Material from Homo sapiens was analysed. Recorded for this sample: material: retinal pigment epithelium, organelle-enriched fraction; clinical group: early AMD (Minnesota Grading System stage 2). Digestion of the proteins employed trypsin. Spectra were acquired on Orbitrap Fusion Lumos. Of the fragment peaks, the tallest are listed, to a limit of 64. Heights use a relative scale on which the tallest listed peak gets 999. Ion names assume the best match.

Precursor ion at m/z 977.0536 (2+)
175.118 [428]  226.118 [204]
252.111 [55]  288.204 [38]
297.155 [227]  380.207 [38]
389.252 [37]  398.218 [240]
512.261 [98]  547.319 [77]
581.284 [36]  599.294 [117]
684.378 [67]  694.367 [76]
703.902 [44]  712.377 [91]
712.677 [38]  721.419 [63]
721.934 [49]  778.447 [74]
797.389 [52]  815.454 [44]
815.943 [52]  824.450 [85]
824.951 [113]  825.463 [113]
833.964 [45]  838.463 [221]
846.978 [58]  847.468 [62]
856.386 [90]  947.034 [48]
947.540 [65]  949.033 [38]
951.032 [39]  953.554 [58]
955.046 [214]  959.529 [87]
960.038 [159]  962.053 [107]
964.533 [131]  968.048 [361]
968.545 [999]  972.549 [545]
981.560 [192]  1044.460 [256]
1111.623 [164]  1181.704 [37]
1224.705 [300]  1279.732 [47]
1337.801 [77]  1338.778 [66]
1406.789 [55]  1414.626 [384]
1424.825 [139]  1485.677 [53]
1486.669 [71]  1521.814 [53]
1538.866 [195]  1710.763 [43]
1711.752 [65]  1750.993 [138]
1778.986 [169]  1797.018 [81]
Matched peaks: 175.12 (y1 +R) | 288.20 (y2 +L) | 389.25 (y3 +T) | 547.32 (y5 +AS) | 972.55 (y9) | 721.42 (y13++) | 778.45 (y14++ +N) | 846.98 (y15++ +H) | 398.22 (b3 +FLH) | 512.26 (b4 +N) | 599.29 (b5 +S) | 712.38 (b6 +I) | 825.46 (b7 +L) | 981.56 (b8 +R) | 1406.79 (b12) | 703.90 (b12++) | 1778.99 (b16) | 1111.62 (y10-NH3) | 1224.71 (y11-NH3) | 1337.80 (y12-NH3) | 1424.83 (y13-NH3) | 1538.87 (y14-NH3) | 838.46 (y15-NH3++) | 380.21 (b3-H2O) | 581.28 (b5-H2O) | 694.37 (b6-H2O) | 964.53 (b8-NH3) | 824.45 (b15-H2O++) | 824.95 (b15-NH3++) | 684.38 (a6) | 1750.99 (a16) | 968.05 (p-H2O++) | 968.55 (p-NH3++) | 252.11 (int(HN))
Shortlist:
#1 FLHNSILRPSLQASTLR - high
Modified residues: none | Formula: C87H145N27O24 | Theoretical neutral mass: 1952.0956 Da | Intensity explained: 67% | Cleavages seen: 11 of 16 | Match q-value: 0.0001 | Protein match: Glutathione hydrolase 5 proenzyme (GGT5, P36269) | Species: Homo sapiens